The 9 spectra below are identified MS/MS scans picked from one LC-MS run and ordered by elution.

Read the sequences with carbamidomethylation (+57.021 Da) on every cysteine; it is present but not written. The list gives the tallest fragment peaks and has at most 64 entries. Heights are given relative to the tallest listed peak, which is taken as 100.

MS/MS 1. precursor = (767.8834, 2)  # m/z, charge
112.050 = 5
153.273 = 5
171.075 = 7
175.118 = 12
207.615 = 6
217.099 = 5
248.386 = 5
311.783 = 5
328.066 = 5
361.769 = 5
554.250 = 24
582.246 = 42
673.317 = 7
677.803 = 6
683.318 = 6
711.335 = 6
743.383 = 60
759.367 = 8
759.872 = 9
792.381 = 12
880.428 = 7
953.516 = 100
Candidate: IGCNHPLPGPGPYR (0.90)
Precursor error: +0.8 ppm; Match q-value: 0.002
Ions assigned:
112.050 = 5 "?"
153.273 = 5 "?"
171.075 = 7 "?"
175.118 = 12 "y1"
207.615 = 6 "?"
217.099 = 5 "?"
248.386 = 5 "?"
311.783 = 5 "?"
328.066 = 5 "?"
361.769 = 5 "?"
554.250 = 24 "a5"
582.246 = 42 "b5"
673.317 = 7 "?"
677.803 = 6 "?"
683.318 = 6 "?"
711.335 = 6 "y13²⁺"
743.383 = 60 "y7"
759.367 = 8 "parent-NH3²⁺"
759.872 = 9 "parent-NH3²⁺ isotope"
792.381 = 12 "b7"
880.428 = 7 "?"
953.516 = 100 "y9"

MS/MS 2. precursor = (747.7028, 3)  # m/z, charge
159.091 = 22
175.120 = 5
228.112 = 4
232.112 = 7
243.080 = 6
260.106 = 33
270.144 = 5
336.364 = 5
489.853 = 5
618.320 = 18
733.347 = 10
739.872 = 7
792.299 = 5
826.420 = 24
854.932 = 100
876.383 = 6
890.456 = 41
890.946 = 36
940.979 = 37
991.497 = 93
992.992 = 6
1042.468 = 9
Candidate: VCTTAGGVPVTRPPDDSTSAPR (0.90)
Precursor error: +0.5 ppm; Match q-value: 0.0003
Ions assigned:
159.091 = 22 "?"
175.120 = 5 "y1"
228.112 = 4 "?"
232.112 = 7 "a2"
243.080 = 6 "?"
260.106 = 33 "b2"
270.144 = 5 "?"
336.364 = 5 "?"
489.853 = 5 "?"
618.320 = 18 "y6"
733.347 = 10 "y7"
739.872 = 7 "y14-NH3²⁺"
792.299 = 5 "?"
826.420 = 24 "y16²⁺"
854.932 = 100 "y17²⁺"
876.383 = 6 "?"
890.456 = 41 "y18²⁺"
890.946 = 36 "?"
940.979 = 37 "y19²⁺"
991.497 = 93 "y20²⁺"
992.992 = 6 "?"
1042.468 = 9 "y10"

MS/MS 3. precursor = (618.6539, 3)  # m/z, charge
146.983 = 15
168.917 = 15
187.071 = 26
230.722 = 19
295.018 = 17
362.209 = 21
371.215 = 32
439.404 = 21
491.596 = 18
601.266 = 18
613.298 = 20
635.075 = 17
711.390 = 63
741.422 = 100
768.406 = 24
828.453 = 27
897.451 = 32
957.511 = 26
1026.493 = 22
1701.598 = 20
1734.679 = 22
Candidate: RGLGAGAGAGEESPATSLPR (0.90)
Precursor error: +0.4 ppm; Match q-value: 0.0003
Ions assigned:
146.983 = 15 "?"
168.917 = 15 "?"
187.071 = 26 "internal GE"
230.722 = 19 "?"
295.018 = 17 "?"
362.209 = 21 "y7-H2O²⁺"
371.215 = 32 "y7²⁺"
439.404 = 21 "?"
491.596 = 18 "?"
601.266 = 18 "?"
613.298 = 20 "?"
635.075 = 17 "?"
711.390 = 63 "b9"
741.422 = 100 "y7"
768.406 = 24 "b10"
828.453 = 27 "y8"
897.451 = 32 "b11"
957.511 = 26 "?"
1026.493 = 22 "b12"
1701.598 = 20 "?"
1734.679 = 22 "?"

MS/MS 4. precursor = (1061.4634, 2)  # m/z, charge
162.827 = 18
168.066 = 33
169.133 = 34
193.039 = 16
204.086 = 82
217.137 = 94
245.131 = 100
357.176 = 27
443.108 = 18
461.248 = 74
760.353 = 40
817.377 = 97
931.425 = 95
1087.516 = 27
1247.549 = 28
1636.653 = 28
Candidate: LMLQDNCCGVNGPSDWQK (0.90)
Precursor error: +2.1 ppm; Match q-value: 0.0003
Ions assigned:
162.827 = 18 "?"
168.066 = 33 "?"
169.133 = 34 "?"
193.039 = 16 "?"
204.086 = 82 "?"
217.137 = 94 "a2"
245.131 = 100 "b2"
357.176 = 27 "internal LQD"
443.108 = 18 "?"
461.248 = 74 "y3"
760.353 = 40 "y6"
817.377 = 97 "y7"
931.425 = 95 "y8"
1087.516 = 27 "y10"
1247.549 = 28 "y11"
1636.653 = 28 "y14"

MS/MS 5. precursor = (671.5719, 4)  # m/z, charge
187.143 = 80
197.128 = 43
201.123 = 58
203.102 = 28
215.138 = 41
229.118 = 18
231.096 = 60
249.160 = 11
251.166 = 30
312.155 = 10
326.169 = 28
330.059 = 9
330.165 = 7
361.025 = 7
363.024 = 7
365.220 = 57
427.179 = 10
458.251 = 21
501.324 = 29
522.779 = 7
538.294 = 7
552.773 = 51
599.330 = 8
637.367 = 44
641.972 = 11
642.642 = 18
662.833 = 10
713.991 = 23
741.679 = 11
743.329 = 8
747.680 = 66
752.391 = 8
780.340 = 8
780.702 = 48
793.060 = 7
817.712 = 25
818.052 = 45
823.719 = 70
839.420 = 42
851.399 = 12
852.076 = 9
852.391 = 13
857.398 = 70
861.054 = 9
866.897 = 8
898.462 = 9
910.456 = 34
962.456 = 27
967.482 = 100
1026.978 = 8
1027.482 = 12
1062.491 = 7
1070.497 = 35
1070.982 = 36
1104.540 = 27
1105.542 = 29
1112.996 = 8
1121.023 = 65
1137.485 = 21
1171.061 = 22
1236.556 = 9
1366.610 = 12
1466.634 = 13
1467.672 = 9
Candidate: ITEVTSEGFRGTWDHGASDVSLYR (0.99)
Precursor error: -3.3 ppm; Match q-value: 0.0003
Ions assigned:
187.143 = 80 "a2"
197.128 = 43 "b2-H2O"
201.123 = 58 "internal VT"
203.102 = 28 "internal TE-CO"
215.138 = 41 "b2"
229.118 = 18 "internal EV"
231.096 = 60 "internal TE"
249.160 = 11 "?"
251.166 = 30 "?"
312.155 = 10 "internal TEV-H2O"
326.169 = 28 "b3-H2O"
330.059 = 9 "?"
330.165 = 7 "internal TEV"
361.025 = 7 "?"
363.024 = 7 "?"
365.220 = 57 "?"
427.179 = 10 "?"
458.251 = 21 "?"
501.324 = 29 "?"
522.779 = 7 "?"
538.294 = 7 "y4"
552.773 = 51 "y10²⁺"
599.330 = 8 "?"
637.367 = 44 "y5"
641.972 = 11 "y17³⁺"
642.642 = 18 "?"
662.833 = 10 "?"
713.991 = 23 "y19³⁺"
741.679 = 11 "?"
743.329 = 8 "?"
747.680 = 66 "y20³⁺"
752.391 = 8 "y6"
780.340 = 8 "?"
780.702 = 48 "y21³⁺"
793.060 = 7 "?"
817.712 = 25 "?"
818.052 = 45 "?"
823.719 = 70 "y22³⁺"
839.420 = 42 "y7"
851.399 = 12 "y15-H2O²⁺"
852.076 = 9 "?"
852.391 = 13 "?"
857.398 = 70 "y23³⁺"
861.054 = 9 "?"
866.897 = 8 "?"
898.462 = 9 "?"
910.456 = 34 "y8"
962.456 = 27 "y17²⁺"
967.482 = 100 "y9"
1026.978 = 8 "y18²⁺"
1027.482 = 12 "y18²⁺ isotope"
1062.491 = 7 "?"
1070.497 = 35 "y19²⁺"
1070.982 = 36 "?"
1104.540 = 27 "y10"
1105.542 = 29 "y10 isotope"
1112.996 = 8 "?"
1121.023 = 65 "y20²⁺"
1137.485 = 21 "?"
1171.061 = 22 "?"
1236.556 = 9 "?"
1366.610 = 12 "?"
1466.634 = 13 "?"
1467.672 = 9 "?"

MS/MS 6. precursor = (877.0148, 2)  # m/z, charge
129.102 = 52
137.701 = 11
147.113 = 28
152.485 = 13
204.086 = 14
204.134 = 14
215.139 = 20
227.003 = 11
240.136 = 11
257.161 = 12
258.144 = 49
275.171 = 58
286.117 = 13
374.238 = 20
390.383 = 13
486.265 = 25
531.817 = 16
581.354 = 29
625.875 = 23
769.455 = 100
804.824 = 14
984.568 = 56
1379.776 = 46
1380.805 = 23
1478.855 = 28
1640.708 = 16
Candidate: LRTDAVLPLTVAEVQK (0.90)
Precursor error: +0.3 ppm; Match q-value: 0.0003
Ions assigned:
129.102 = 52 "y1-H2O"
137.701 = 11 "?"
147.113 = 28 "y1"
152.485 = 13 "?"
204.086 = 14 "?"
204.134 = 14 "?"
215.139 = 20 "internal LT"
227.003 = 11 "?"
240.136 = 11 "?"
257.161 = 12 "y2-H2O"
258.144 = 49 "y2-NH3"
275.171 = 58 "y2"
286.117 = 13 "?"
374.238 = 20 "y3"
390.383 = 13 "?"
486.265 = 25 "b4"
531.817 = 16 "b10-H2O²⁺"
581.354 = 29 "b11-H2O²⁺"
625.875 = 23 "b12²⁺"
769.455 = 100 "b7"
804.824 = 14 "?"
984.568 = 56 "y9"
1379.776 = 46 "b13"
1380.805 = 23 "?"
1478.855 = 28 "b14"
1640.708 = 16 "?"

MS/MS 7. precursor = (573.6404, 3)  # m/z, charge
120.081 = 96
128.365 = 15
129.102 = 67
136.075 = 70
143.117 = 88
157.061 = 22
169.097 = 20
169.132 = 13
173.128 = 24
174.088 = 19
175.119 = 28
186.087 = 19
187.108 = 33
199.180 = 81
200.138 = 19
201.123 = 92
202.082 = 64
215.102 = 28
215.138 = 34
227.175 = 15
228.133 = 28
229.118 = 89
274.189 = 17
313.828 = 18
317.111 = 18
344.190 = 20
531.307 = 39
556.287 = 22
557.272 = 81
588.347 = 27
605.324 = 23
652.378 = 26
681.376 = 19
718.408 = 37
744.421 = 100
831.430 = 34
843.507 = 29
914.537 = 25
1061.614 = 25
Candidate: NSDVEIFAVGVKDAVR (0.99)
Precursor error: -0.3 ppm; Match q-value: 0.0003
Ions assigned:
120.081 = 96 "imm F"
128.365 = 15 "?"
129.102 = 67 "?"
136.075 = 70 "?"
143.117 = 88 "?"
157.061 = 22 "?"
169.097 = 20 "?"
169.132 = 13 "?"
173.128 = 24 "?"
174.088 = 19 "a2"
175.119 = 28 "y1"
186.087 = 19 "?"
187.108 = 33 "?"
199.180 = 81 "?"
200.138 = 19 "?"
201.123 = 92 "?"
202.082 = 64 "b2"
215.102 = 28 "?"
215.138 = 34 "?"
227.175 = 15 "?"
228.133 = 28 "internal AVG"
229.118 = 89 "?"
274.189 = 17 "y2"
313.828 = 18 "?"
317.111 = 18 "b3"
344.190 = 20 "?"
531.307 = 39 "y10²⁺"
556.287 = 22 "?"
557.272 = 81 "?"
588.347 = 27 "y5"
605.324 = 23 "?"
652.378 = 26 "y12²⁺"
681.376 = 19 "?"
718.408 = 37 "?"
744.421 = 100 "?"
831.430 = 34 "?"
843.507 = 29 "y8"
914.537 = 25 "y9"
1061.614 = 25 "y10"

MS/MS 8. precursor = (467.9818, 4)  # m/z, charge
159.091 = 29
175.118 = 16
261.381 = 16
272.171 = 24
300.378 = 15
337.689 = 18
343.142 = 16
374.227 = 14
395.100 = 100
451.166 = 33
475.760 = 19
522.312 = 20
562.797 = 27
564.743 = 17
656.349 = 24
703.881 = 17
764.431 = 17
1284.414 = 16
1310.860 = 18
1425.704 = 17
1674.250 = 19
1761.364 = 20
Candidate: NCKDNLSSWLEHLPR (0.90)
Precursor error: -1.0 ppm; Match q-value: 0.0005
Ions assigned:
159.091 = 29 "imm W"
175.118 = 16 "y1"
261.381 = 16 "?"
272.171 = 24 "y2"
300.378 = 15 "?"
337.689 = 18 "?"
343.142 = 16 "?"
374.227 = 14 "?"
395.100 = 100 "?"
451.166 = 33 "?"
475.760 = 19 "y7²⁺"
522.312 = 20 "y4"
562.797 = 27 "y9²⁺"
564.743 = 17 "?"
656.349 = 24 "?"
703.881 = 17 "?"
764.431 = 17 "y6"
1284.414 = 16 "?"
1310.860 = 18 "?"
1425.704 = 17 "?"
1674.250 = 19 "?"
1761.364 = 20 "?"

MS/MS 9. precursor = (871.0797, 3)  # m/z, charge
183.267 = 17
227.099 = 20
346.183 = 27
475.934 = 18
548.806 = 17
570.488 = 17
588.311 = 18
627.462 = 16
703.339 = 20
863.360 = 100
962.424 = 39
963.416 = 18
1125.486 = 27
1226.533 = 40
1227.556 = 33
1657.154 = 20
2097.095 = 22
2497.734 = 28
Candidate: KEPEAFDWSPVVTYVCDLEGNR (0.90)
Precursor error: +4.3 ppm; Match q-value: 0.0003
Ions assigned:
183.267 = 17 "?"
227.099 = 20 "internal EP"
346.183 = 27 "y3"
475.934 = 18 "?"
548.806 = 17 "?"
570.488 = 17 "?"
588.311 = 18 "y5"
627.462 = 16 "?"
703.339 = 20 "y6"
863.360 = 100 "y7"
962.424 = 39 "y8"
963.416 = 18 "?"
1125.486 = 27 "y9"
1226.533 = 40 "y10"
1227.556 = 33 "?"
1657.154 = 20 "?"
2097.095 = 22 "?"
2497.734 = 28 "?"

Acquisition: Source species: Homo sapiens. The digesting enzyme was trypsin. MS instrument: Q Exactive.